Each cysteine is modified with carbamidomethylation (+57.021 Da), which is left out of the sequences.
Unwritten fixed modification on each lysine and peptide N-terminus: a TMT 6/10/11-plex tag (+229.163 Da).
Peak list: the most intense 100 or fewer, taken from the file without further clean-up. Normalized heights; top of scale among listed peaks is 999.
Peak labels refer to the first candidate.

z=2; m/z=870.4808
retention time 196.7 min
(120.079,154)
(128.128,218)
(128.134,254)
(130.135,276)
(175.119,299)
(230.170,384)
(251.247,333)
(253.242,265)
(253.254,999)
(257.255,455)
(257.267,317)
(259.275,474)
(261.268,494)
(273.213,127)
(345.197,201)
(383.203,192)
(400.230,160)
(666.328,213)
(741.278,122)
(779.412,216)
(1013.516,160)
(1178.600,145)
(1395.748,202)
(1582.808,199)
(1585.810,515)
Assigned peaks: 175.119: y1 +R, 400.230: y4 +PGA, 1395.748: y13, 345.197: b1 +D, 666.328: b4 +FSS, 779.412: b5 +I, 1013.516: b7 +FS, 383.203: y4-NH3, 120.079: immonium F, 230.170: cleaved tag, 128.128: reporter, 128.134: reporter, 130.135: reporter
Matches:
- DFSSIFSTLLPGAR	very likely
Mass error: +0.8 ppm
Backbone bonds with an ion: 6 of 13
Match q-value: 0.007
Measured neutral mass: 1738.947 Da
Stretches of unproven order: F2-S4, F6-S7, T8-L10, P11-A13

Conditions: The sample under study is from Mytilus galloprovincialis. Proteins were digested with trypsin. The mass spectrometer used for acquisition was LTQ Orbitrap Elite.